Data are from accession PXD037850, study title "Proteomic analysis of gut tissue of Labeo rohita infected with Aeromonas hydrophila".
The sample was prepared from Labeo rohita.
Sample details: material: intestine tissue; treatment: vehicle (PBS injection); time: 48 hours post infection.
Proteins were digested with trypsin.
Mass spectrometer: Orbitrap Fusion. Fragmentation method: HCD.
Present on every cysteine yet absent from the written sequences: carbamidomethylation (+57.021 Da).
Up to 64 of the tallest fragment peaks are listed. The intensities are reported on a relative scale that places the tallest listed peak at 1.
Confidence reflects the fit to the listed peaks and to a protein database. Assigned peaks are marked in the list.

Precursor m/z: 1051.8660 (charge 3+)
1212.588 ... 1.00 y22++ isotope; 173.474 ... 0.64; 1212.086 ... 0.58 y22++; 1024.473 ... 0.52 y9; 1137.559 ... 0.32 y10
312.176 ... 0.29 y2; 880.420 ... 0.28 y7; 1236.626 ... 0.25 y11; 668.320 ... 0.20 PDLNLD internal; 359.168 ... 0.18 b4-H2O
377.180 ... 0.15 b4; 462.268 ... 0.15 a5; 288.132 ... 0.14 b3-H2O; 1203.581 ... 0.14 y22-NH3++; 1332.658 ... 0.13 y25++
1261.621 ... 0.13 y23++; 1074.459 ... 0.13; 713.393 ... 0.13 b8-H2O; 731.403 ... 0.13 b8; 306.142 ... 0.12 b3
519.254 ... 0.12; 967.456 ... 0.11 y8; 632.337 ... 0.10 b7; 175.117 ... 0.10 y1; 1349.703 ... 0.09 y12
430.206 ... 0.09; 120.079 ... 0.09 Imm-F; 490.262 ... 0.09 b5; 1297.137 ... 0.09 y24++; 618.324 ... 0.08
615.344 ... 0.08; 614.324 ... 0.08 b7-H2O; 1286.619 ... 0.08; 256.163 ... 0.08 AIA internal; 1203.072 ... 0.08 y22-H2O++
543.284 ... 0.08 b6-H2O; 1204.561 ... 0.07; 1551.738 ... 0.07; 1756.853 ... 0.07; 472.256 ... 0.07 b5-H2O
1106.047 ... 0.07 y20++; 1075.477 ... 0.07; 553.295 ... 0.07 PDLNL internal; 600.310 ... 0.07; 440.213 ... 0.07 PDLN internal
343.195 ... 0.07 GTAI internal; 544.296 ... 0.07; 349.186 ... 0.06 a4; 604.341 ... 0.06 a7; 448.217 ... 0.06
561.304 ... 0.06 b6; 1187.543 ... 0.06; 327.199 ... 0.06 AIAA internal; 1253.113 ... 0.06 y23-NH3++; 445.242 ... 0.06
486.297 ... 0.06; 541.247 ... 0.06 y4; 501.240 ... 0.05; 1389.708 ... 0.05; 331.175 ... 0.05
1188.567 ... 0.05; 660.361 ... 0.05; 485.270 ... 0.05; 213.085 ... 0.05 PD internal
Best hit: FGTAIAAVPDLNLDGFSDIVIGSPLENDHR (99%)
Formula: C140H217N37O46 | Precursor error: -0.5 ppm | Intensity explained: 75% | Measured neutral mass: 3152.576 Da | Residues the ladder does not order: F1-T3, P9-D10, L11-D18, P24-E26, N27-D28